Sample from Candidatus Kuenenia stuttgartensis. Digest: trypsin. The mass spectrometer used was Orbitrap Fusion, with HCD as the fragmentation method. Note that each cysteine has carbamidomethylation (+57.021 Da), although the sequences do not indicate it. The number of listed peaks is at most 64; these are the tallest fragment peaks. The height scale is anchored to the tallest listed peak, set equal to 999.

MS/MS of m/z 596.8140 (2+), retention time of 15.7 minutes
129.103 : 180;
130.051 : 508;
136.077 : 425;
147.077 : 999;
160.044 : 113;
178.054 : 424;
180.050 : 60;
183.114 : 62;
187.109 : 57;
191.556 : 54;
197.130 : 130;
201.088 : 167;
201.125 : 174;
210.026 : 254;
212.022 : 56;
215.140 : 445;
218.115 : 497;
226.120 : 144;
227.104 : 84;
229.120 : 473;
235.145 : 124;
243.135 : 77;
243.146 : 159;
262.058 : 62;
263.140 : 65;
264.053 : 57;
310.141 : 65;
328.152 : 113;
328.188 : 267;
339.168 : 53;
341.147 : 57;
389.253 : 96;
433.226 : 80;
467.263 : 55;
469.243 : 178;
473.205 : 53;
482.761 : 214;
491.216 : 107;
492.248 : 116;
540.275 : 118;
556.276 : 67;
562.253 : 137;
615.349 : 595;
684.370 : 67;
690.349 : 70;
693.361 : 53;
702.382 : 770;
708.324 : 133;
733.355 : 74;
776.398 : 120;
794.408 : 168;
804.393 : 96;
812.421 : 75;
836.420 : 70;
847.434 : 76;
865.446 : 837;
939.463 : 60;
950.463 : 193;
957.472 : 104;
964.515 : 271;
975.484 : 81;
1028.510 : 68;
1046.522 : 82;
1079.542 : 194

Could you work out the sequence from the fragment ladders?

The precursor ion at m/z 596.8140 carries charge 2+, so its neutral mass is 1191.613 Da.

y series, read from the C-terminus, beginning at water plus a proton (19.018):
y? 389.253: +370.235 = a stretch that the mass alone does not identify
y? 615.349: +226.096 = a gap (could be E + P, in either order)
y? 702.382: +87.033 = S
y? 865.446: +163.064 = Y
y? 964.515: +99.069 = V
y? 1079.542: +115.027 = D
Last y -> MH+ (whole peptide): 113.08 = L/I

Take a proton (1.007) as the start and read the b series from the N-terminus:
b2 229.120: +228.113 = a gap (could be D + L/I, or E + V, or M + P, in either order)
b3 328.188: +99.068 = V
b? 1046.522: +718.334 = a stretch that the mass alone does not identify
How far from the last b ion to MH+ minus water? 128.09 = K

Between the cleavages of b 1046.522 and y 389.253, by the precursor mass: 242.15 = a gap (could be K + N, in either order)

Sequence with mass gaps: LDVYS[gap 226.096][gap 242.15]K. Read L as L or I.

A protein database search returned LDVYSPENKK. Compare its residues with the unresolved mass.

226.096 = PE (calculated 226.095)
242.15 = NK (calculated 242.138)
The peptide's calculated mass is 1191.614 Da.

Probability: 99%
Interpreted peaks: 389.253 y3 +NKK | 615.349 y5 +PE | 702.382 y6 +S | 865.446 y7 +Y | 433.226 y7(2+) | 964.515 y8 +V | 482.761 y8(2+) | 1079.542 y9 +D | 540.275 y9(2+) | 229.120 b2 +LD | 328.188 b3 +V | 1046.522 b9 | 129.103 y1-H2O | 684.370 y6-H2O | 847.434 y7-H2O | 1028.510 b9-H2O | 201.125 a2 | 227.104 int. PE | 235.145 int. VY-CO | 243.146 int. NK | 263.140 int. VY | 341.147 int. PEN | 469.243 int. PENK | 136.077 imm(Y)